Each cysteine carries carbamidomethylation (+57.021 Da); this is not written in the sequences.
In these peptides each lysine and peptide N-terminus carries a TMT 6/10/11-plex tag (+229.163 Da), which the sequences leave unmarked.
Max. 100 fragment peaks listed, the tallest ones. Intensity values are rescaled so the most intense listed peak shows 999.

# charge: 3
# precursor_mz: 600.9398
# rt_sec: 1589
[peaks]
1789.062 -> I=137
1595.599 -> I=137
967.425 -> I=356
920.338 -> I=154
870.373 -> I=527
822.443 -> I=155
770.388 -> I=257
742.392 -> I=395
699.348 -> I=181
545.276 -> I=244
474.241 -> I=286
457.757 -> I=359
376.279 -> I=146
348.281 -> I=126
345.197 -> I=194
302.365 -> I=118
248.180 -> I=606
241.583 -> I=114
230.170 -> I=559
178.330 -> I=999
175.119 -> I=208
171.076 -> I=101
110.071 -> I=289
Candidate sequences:
1. DEAGPAPPCMM[Oxidation]HSR: 0.50
2. DEAGPAPPCM[Oxidation]MHSR: 0.40
Protein match: Tubulointerstitial nephritis antigen-like (TINAGL1, Q9GZM7)
Explained peaks under the best match:
| m/z | ion |
|---|---|
| 110.07 | immonium H |
| 175.12 | y1 |
| 230.17 | intact tag |
| 345.20 | b1 |
| 474.24 | b2 |
| 545.28 | b3 |
| 699.35 | b5 |
| 742.39 | a6 |
| 770.39 | b6 |
| 870.37 | y7-CH4SO |
| 967.43 | y8-CH4SO |

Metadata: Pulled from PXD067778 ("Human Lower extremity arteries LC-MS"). Species: Homo sapiens. Sample details: material: lower extremity artery. Protease for the digest: trypsin. Which instrument and fragmentation? TripleTOF 5600 and HCD.